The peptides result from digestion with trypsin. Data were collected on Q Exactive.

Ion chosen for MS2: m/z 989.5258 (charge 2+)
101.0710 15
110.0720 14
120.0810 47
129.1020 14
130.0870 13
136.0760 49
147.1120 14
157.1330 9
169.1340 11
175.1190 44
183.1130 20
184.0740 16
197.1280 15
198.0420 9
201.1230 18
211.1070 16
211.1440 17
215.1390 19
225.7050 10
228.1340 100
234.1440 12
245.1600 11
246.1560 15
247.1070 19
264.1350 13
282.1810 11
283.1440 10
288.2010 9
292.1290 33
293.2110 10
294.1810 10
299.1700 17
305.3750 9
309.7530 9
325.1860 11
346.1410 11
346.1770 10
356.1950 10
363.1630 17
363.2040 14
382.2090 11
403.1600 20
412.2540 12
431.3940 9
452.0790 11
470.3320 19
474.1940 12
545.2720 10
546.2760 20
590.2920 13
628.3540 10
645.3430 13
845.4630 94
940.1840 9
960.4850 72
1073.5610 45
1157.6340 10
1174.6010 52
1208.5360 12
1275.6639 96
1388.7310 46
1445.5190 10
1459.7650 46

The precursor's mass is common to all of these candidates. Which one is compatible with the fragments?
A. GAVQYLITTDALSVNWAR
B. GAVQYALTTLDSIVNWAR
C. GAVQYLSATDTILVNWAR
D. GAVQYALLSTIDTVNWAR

B fits best.

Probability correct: 99%
Peak identities: 101.0710 is a2, 136.0760 is Y immonium, 175.1190 is y1, 183.1130 is SI-H2O internal, 197.1280 is LT-H2O internal, 201.1230 is SI internal, 215.1390 is LT internal, 228.1340 is b3, 246.1560 is y2, 264.1350 is QY-CO internal, 292.1290 is QY internal, 299.1700 is AVQ internal, 356.1950 is b4, 363.1630 is QYA internal, 546.2760 is y4, 590.2920 is b6, 645.3430 is y5, 845.4630 is y7, 960.4850 is y8, 1073.5610 is y9, 1174.6010 is y10, 1275.6639 is y11, 1388.7310 is y12, 1459.7650 is y13